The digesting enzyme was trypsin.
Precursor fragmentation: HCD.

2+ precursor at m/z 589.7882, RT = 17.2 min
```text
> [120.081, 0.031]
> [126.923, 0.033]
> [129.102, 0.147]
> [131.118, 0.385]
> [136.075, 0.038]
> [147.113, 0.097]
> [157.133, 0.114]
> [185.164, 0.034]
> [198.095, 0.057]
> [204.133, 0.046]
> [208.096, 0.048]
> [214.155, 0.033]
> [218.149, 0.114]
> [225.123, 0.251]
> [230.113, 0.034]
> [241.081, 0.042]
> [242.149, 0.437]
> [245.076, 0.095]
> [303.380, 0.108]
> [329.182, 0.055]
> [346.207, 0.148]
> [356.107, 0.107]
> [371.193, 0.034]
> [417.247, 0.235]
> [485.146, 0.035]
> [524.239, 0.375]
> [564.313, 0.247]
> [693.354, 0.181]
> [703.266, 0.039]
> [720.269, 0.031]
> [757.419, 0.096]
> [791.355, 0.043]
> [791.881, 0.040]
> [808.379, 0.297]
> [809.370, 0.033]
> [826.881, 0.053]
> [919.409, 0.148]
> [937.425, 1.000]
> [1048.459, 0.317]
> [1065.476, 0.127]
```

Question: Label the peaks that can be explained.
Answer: 120.081 (immonium F); 129.102 (y(1)-H2O); 147.113 (y(1)); 214.155 (a(2)); 218.149 (y(2)); 225.123 (b(2)-NH3); 242.149 (b(2)); 245.076 (internal ED); 329.182 (y(3)-NH3); 346.207 (y(3)); 371.193 (b(3)); 417.247 (y(4)); 524.239 (y(9)-H2O(2+)); 564.313 (y(5)); 693.354 (y(6)); 791.355 (y(7)-NH3); 808.379 (y(7)); 919.409 (y(8)-H2O); 937.425 (y(8)); 1048.459 (y(9)-NH3); 1065.476 (y(9))

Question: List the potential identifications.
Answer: IQEDEFAQAK
P(correct): 99%
Alternative assignments: none in contention